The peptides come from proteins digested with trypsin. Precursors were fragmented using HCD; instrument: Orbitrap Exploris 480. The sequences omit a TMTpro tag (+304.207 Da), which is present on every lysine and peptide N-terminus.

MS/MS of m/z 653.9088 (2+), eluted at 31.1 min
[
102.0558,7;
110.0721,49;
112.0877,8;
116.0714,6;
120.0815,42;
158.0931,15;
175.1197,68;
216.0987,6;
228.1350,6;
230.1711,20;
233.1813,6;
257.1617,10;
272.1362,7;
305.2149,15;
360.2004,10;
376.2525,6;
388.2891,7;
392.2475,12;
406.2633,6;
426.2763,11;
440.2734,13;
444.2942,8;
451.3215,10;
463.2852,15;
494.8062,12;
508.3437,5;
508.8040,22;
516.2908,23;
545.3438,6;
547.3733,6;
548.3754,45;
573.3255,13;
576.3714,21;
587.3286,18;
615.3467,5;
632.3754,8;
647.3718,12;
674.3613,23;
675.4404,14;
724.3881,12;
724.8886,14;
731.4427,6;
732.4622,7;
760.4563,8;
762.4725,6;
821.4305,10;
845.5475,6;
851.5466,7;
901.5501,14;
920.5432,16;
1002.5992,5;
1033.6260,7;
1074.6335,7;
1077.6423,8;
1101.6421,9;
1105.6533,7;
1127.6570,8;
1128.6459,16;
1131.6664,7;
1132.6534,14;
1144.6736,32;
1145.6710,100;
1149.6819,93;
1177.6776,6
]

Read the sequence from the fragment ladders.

The precursor ion (m/z 653.9088, charge 2+) has a neutral mass of 1305.803 Da.

With water plus a proton (19.018) as the starting point, the y ladder from the C-terminus reads:
y1 175.1197: +156.1019 = R
y(n) 444.2942: +269.1745 = a gap (could be L/I + R, in either order)
y(n) 545.3438: +101.0496 = T
y(n) 632.3754: +87.0316 = S
y(n) 731.4427: +99.0673 = V
y(n) 901.5501: +170.1074 = a gap (could be A + V, or G + L/I, in either order)
From the last y ion to the intact peptide (MH+): 405.26 = T with the terminal +304.21

From the N-terminus, the b series, with one proton (1.007) as its origin:
b1 406.2633: +405.2560 = T with the terminal +304.21
b2 463.2852: +57.0219 = G
b3 576.3714: +113.0862 = L/I
b4 675.4404: +99.0690 = V
b5 762.4725: +87.0321 = S
b7 920.5432: +158.0707 = a gap (could be A + S, or G + T, in either order)
b8 1033.6260: +113.0828 = L/I
What remains between the final b ion and the whole peptide (MH+, less water)? 255.17 = a gap (could be R + V, in either order)

Across the two ladders, b 920.5432 to the complement of y 444.2942: 57.02 = G
Across the two ladders, b 1033.6260 to the complement of y 175.1197: 99.07 = V

Match = TGIVSTGLVR, mass (calc.) = 1305.794 Da. The steps do not tell L from I, so the letters chosen there are not shown by the ladders.

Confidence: very high, 99%
What each peak is:
imm R-NH3 112.0877
y1-NH3 158.0931
y1 175.1197
y2-NH3 257.1617
cleaved tag 305.2149
b1 406.2633
y4 444.2942
b2 463.2852
y5 545.3438
a3 548.3754
b3 576.3714
y6-NH3 615.3467
y6 632.3754
b4 675.4404
y7 731.4427
b5 762.4725
y9 901.5501
b7 920.5432
b8 1033.6260